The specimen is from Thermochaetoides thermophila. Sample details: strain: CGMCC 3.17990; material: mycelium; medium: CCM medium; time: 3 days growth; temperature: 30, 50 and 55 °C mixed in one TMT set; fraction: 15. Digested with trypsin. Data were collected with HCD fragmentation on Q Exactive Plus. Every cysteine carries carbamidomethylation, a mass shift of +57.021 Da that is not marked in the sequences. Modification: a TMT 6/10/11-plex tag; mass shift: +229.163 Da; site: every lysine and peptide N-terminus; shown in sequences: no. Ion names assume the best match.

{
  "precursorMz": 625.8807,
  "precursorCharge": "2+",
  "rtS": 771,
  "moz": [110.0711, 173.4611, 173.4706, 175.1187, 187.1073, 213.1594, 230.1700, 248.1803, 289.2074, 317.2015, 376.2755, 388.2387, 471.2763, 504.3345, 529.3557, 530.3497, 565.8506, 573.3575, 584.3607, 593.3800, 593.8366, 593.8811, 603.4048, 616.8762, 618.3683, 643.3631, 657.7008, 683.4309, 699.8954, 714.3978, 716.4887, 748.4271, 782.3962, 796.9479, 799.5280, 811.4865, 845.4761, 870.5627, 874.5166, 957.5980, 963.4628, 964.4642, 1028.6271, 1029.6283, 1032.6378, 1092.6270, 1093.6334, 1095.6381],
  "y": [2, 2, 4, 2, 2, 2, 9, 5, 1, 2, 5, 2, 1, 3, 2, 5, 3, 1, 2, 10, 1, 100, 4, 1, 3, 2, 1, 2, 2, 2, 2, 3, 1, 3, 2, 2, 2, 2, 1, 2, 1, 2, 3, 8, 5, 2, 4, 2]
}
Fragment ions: {"y1 +K": 376.2755, "y2 +Q": 504.3345, "y3 +V": 603.4048, "y4 +I": 716.4887, "b1 +S": 317.2015, "b2 +A": 388.2387, "y5-CH4SO": 799.5280, "y6-CH4SO": 870.5627, "b3-CH4SO": 471.2763, "b4-CH4SO": 584.3607, "b5-CH4SO": 683.4309, "b6-CH4SO": 811.4865, "a1": 289.2074, "precursor-CH4SO^2": 593.8811, "precursor-H2O^2": 616.8762, "tag ion": 230.1700}
Best match: SAM[Oxidation]IVQK - 90%
Molecular formula: C49[13C]8H101N11[15N]2O15S
Calculated monoisotopic mass: 1249.7470 Da
Precursor error: -0.1 ppm
Backbone bonds with an ion: 6 of 6
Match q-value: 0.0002
Taxon: Chaetomium thermophilum
Neutral mass: 1249.747 Da
Order not shown by the fragments: none